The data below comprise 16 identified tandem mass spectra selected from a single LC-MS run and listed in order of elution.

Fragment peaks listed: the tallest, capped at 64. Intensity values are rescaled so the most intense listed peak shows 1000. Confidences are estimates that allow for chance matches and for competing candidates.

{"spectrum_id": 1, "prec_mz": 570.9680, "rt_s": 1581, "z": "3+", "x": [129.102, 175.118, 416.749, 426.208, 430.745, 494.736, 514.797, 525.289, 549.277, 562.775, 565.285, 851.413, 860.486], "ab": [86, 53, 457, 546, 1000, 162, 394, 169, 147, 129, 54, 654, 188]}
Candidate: GRGGKAPVHPNDHVNR
ID confidence: fairly confident, 90%
Modifications: none
Calculated monoisotopic mass: 1709.8822 Da
Precursor error: -0.0 ppm
Species: Pseudomonas putida
Fragment matches: {"y1": 175.118, "y7++": 426.208, "b9++": 430.745, "y8++": 494.736, "y4": 525.289, "p-NH3+++": 565.285, "y7": 851.413, "b9": 860.486}

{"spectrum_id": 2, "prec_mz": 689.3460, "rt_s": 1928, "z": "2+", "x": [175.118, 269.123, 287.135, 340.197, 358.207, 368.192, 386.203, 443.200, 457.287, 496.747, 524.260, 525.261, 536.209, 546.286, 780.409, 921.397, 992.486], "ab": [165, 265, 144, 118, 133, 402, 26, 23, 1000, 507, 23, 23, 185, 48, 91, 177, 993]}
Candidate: GAGTVPDAHDPGKR
ID confidence: fairly confident, 90%
Modifications: none
Calculated monoisotopic mass: 1376.6797 Da
Precursor error: -1.6 ppm
Species: Pseudomonas putida
Fragment matches: {"y1": 175.118, "b4-H2O": 269.123, "b4": 287.135, "a5": 358.207, "b5-H2O": 368.192, "b5": 386.203, "y4": 457.287, "y9++": 496.747, "internal PDAHD": 536.209, "y10++": 546.286, "y7": 780.409, "b10": 921.397, "y9": 992.486}

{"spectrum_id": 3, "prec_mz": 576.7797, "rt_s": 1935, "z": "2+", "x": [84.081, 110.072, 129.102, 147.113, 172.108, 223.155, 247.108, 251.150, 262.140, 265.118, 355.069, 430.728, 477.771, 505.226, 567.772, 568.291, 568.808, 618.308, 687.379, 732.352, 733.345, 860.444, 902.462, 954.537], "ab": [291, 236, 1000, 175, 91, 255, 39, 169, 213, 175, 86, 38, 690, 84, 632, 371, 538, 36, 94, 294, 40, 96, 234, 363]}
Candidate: EYKNINEDK
ID confidence: confident, 99%
Modifications: none
Calculated monoisotopic mass: 1151.5459 Da
Precursor error: -0.9 ppm
Species: Pseudomonas putida
Fragment matches: {"immonium K-NH3": 84.081, "y1-H2O": 129.102, "y1": 147.113, "y2": 262.140, "a2": 265.118, "y7++": 430.728, "y4": 505.226, "p-H2O++": 567.772, "y5": 618.308, "y6": 732.352, "y7": 860.444}

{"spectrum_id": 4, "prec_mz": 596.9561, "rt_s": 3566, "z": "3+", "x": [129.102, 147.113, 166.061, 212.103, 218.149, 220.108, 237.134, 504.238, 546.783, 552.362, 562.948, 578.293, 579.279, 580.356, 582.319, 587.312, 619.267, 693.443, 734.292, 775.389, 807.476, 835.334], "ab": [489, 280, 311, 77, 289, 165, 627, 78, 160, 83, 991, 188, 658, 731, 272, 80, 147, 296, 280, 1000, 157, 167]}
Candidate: ARPVGVLNM[+15.9949]TDDGGGDAK
ID confidence: confident, 99%
Modifications: oxidation on M9
Calculated monoisotopic mass: 1787.8472 Da
Precursor error: -0.4 ppm
Species: Pseudomonas putida
Fragment matches: {"y1-H2O": 129.102, "y1": 147.113, "y2": 218.149, "y6": 504.238, "a6": 552.362, "b6": 580.356, "y7": 619.267, "b7": 693.443, "y8": 734.292, "b8": 807.476, "y9": 835.334}

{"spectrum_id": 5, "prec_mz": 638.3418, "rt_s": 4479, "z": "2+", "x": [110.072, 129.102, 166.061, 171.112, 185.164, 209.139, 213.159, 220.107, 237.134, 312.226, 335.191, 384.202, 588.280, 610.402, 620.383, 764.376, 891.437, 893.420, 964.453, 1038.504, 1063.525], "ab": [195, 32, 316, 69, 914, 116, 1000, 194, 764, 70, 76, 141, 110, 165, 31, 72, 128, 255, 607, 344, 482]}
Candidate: VLVAEDNSISTK
ID confidence: fairly confident, 90%
Modifications: none
Calculated monoisotopic mass: 1274.6718 Da
Precursor error: -2.2 ppm
Species: Pseudomonas putida
Fragment matches: {"y1-H2O": 129.102, "internal VA": 171.112, "a2": 185.164, "b2": 213.159, "b3": 312.226, "y3": 335.191, "y7": 764.376, "y8": 893.420, "y9": 964.453, "y10": 1063.525}

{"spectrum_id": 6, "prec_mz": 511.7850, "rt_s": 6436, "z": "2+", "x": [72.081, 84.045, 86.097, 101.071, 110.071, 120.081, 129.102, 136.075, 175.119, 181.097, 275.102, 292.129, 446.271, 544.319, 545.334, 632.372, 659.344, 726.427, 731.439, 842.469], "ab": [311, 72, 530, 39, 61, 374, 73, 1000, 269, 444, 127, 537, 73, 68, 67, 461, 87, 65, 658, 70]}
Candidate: YQVSVASLR
ID confidence: confident, 99%
Modifications: none
Calculated monoisotopic mass: 1021.5556 Da
Precursor error: -0.2 ppm
Species: Pseudomonas putida
Fragment matches: {"immonium V": 72.081, "immonium Q-NH3": 84.045, "immonium L/I": 86.097, "immonium Q": 101.071, "immonium Y": 136.075, "y1": 175.119, "b2-NH3": 275.102, "b2": 292.129, "y4": 446.271, "y5": 545.334, "y6": 632.372, "y7": 731.439, "y8-NH3": 842.469}

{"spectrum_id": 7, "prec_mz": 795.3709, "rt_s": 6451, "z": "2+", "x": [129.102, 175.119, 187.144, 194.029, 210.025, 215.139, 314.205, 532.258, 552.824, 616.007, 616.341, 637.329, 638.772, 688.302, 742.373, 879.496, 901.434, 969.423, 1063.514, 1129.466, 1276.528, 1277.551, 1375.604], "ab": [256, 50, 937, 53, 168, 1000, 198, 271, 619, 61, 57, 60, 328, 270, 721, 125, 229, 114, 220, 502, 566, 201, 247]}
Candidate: TIVFC[+57.0215]DDINHAER
ID confidence: fairly confident, 90%
Modifications: carbamidomethylation on C5
Calculated monoisotopic mass: 1588.7304 Da
Precursor error: -2.0 ppm
Species: Pseudomonas putida
Fragment matches: {"y1": 175.119, "a2": 187.144, "b2": 215.139, "b3": 314.205, "y10++": 638.772, "y11++": 688.302, "y8": 969.423, "y9": 1129.466, "y10": 1276.528, "y11": 1375.604}

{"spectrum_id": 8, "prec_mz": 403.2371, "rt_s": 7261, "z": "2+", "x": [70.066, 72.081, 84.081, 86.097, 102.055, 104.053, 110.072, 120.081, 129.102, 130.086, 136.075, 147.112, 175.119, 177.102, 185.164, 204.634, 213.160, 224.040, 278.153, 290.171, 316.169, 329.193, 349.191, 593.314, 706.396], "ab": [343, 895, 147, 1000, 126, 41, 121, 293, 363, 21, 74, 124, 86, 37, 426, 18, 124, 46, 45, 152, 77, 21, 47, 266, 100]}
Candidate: VLMLAMK
ID confidence: confident, 99%
Modifications: none
Calculated monoisotopic mass: 804.4602 Da
Precursor error: -0.6 ppm
Species: Pseudomonas putida
Fragment matches: {"immonium V": 72.081, "immonium K-NH3": 84.081, "immonium L/I": 86.097, "immonium M": 104.053, "y1-H2O": 129.102, "y1-NH3": 130.086, "y1": 147.112, "a2": 185.164, "b2": 213.160, "y2": 278.153, "internal MLA": 316.169, "y3": 349.191, "y5": 593.314, "y6": 706.396}

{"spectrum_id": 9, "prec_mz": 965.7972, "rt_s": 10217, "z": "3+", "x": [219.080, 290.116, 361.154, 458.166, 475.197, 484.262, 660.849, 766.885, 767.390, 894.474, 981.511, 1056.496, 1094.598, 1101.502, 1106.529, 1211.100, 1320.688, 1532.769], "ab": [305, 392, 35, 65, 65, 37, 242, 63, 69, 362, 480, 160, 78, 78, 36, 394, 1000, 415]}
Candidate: SMAANPIVFAC[+57.0215]SNPDPEISPELAHATR
ID confidence: fairly confident, 90%
Modifications: carbamidomethylation on C11
Calculated monoisotopic mass: 2894.3691 Da
Precursor error: +0.2 ppm
Species: Pseudomonas putida
Fragment matches: {"b2": 219.080, "b3": 290.116, "b4": 361.154, "b5-NH3": 458.166, "b5": 475.197, "y4": 484.262, "y12++": 660.849, "y14++": 766.885, "y14++ isotope": 767.390, "y8": 894.474, "y9": 981.511, "y19++": 1056.496, "y10": 1094.598, "y22++": 1211.100, "y12": 1320.688, "y14": 1532.769}

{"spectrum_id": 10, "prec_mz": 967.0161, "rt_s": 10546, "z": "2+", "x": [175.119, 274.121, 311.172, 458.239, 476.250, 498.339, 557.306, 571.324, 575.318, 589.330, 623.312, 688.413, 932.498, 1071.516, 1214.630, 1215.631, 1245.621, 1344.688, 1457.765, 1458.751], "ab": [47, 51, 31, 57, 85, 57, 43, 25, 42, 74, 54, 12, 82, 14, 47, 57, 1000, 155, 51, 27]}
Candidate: GLSAFLVPTDNPGFKVDR
ID confidence: fairly confident, 90%
Modifications: none
Calculated monoisotopic mass: 1932.0105 Da
Precursor error: +3.7 ppm
Species: Pseudomonas putida
Fragment matches: {"y1": 175.119, "b4-H2O": 311.172, "b5-H2O": 458.239, "b5": 476.250, "b6-H2O": 571.324, "b6": 589.330, "y11++": 623.312, "b7": 688.413, "y8": 932.498, "y11": 1245.621, "y12": 1344.688, "y13": 1457.765}

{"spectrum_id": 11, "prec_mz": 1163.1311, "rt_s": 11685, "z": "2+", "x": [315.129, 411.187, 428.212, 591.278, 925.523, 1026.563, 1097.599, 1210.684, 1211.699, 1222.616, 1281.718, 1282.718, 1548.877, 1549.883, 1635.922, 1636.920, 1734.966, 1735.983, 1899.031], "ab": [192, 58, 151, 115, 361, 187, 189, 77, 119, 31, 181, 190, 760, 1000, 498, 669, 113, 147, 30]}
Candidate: ANELYVSPGLALATPALQQAAAR
ID confidence: fairly confident, 90%
Modifications: none
Calculated monoisotopic mass: 2324.2488 Da
Precursor error: -0.5 ppm
Species: Pseudomonas putida
Fragment matches: {"b3": 315.129, "b4-NH3": 411.187, "b4": 428.212, "b5": 591.278, "y9": 925.523, "y10": 1026.563, "y11": 1097.599, "y12": 1210.684, "y13": 1281.718, "y13 isotope": 1282.718, "y16": 1548.877, "y16 isotope": 1549.883, "y17": 1635.922, "y17 isotope": 1636.920, "y18": 1734.966, "y18 isotope": 1735.983}

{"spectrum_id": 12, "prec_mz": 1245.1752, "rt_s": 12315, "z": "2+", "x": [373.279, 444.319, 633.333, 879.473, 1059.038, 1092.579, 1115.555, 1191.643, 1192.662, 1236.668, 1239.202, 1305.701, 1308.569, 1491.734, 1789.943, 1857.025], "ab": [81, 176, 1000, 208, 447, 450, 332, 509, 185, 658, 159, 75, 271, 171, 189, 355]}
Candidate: RVVYDFVNVVNGEANLQQALIK
ID confidence: fairly confident, 90%
Modifications: none
Calculated monoisotopic mass: 2488.3438 Da
Precursor error: -3.2 ppm
Species: Pseudomonas putida
Fragment matches: {"y3": 373.279, "y4": 444.319, "b5": 633.333, "b7": 879.473, "b19++": 1059.038, "b9": 1092.579, "b10": 1191.643, "p-NH3++": 1236.668, "b11": 1305.701, "b13": 1491.734, "b16": 1789.943, "y17": 1857.025}

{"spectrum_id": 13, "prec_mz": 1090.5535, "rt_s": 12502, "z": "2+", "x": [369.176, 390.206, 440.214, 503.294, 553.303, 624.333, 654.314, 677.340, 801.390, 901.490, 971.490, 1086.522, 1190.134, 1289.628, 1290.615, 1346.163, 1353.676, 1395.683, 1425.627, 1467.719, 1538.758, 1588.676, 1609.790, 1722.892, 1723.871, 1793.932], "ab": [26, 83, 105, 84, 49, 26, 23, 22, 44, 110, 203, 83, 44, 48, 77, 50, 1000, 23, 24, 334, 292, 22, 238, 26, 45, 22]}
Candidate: ETGVALAANPGIDGLFFTGSSR
ID confidence: fairly confident, 90%
Modifications: none
Calculated monoisotopic mass: 2179.0909 Da
Precursor error: +0.7 ppm
Species: Pseudomonas putida
Fragment matches: {"b4-H2O": 369.176, "b5-H2O": 440.214, "b6-H2O": 553.303, "b7-H2O": 624.333, "y6": 654.314, "y13++": 677.340, "y7": 801.390, "y9": 971.490, "y10": 1086.522, "y13": 1353.676, "y14": 1467.719, "y15": 1538.758, "y16": 1609.790, "y17": 1722.892, "y18": 1793.932}

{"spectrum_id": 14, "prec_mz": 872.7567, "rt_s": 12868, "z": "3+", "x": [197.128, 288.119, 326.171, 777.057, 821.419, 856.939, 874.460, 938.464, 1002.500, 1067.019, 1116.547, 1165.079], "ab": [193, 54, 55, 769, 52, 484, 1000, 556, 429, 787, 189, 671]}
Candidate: TGEPVEQYAELIAYVTDRPGHDR
ID confidence: fairly confident, 90%
Modifications: none
Calculated monoisotopic mass: 2615.2616 Da
Precursor error: -5.1 ppm
Species: Pseudomonas putida
Fragment matches: {"internal PV": 197.128, "b3": 288.119, "internal EPV": 326.171, "y20+++": 777.057, "y14++": 821.419, "y15++": 856.939, "y16++": 938.464, "y17++": 1002.500, "b19++": 1067.019, "y19++": 1116.547, "y20++": 1165.079}

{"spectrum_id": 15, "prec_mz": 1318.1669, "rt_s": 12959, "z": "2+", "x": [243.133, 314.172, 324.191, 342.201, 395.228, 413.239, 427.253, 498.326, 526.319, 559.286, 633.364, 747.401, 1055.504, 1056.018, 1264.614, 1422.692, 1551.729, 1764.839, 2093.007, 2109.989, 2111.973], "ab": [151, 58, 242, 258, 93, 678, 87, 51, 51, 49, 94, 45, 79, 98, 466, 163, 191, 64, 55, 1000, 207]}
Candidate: ELVAIPTFNVEGTPQYENPEFLK
ID confidence: fairly confident, 90%
Modifications: none
Calculated monoisotopic mass: 2634.3217 Da
Precursor error: -0.9 ppm
Species: Pseudomonas putida
Fragment matches: {"b2": 243.133, "b3-H2O": 324.191, "b3": 342.201, "b4-H2O": 395.228, "b4": 413.239, "a5": 498.326, "b5": 526.319, "internal PTFNV": 559.286, "y5": 633.364, "y6": 747.401, "y18++": 1055.504, "y10": 1264.614, "y12": 1422.692, "y13": 1551.729, "y15": 1764.839, "y18-NH3": 2093.007, "y18": 2109.989}

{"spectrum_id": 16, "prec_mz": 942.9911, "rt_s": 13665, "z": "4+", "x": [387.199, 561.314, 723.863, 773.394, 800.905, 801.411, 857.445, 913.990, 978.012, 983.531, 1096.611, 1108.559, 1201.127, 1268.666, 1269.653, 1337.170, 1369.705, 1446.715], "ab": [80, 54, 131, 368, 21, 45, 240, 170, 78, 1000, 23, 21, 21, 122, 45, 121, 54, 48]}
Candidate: EVQAGHLRPEDITPGLLQTC[+57.0215]LATGDLPLPDLC[+57.0215]IR
ID confidence: fairly confident, 90%
Modifications: carbamidomethylation on C20 and carbamidomethylation on C32
Calculated monoisotopic mass: 3767.9339 Da
Precursor error: +0.4 ppm
Species: Pseudomonas putida
Fragment matches: {"y6++": 387.199, "y4": 561.314, "b13++": 723.863, "y6": 773.394, "b15++": 800.905, "b16++": 857.445, "b17++": 913.990, "b18++": 978.012, "y8": 983.531, "y9": 1096.611, "b20++": 1108.559, "y11": 1268.666, "b25++": 1337.170, "y12": 1369.705, "b13": 1446.715}

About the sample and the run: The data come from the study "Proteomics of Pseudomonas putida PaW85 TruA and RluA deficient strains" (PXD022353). Source organism: Pseudomonas putida KT2440. Recorded for this sample: strain: PaW85 (KT2440 isogenic); material: whole cells; genotype: wild type; medium: M9 glucose + casamino acids; time: mid-log phase. Enzymatic digestion was performed using trypsin. Spectrometer: LTQ Orbitrap XL.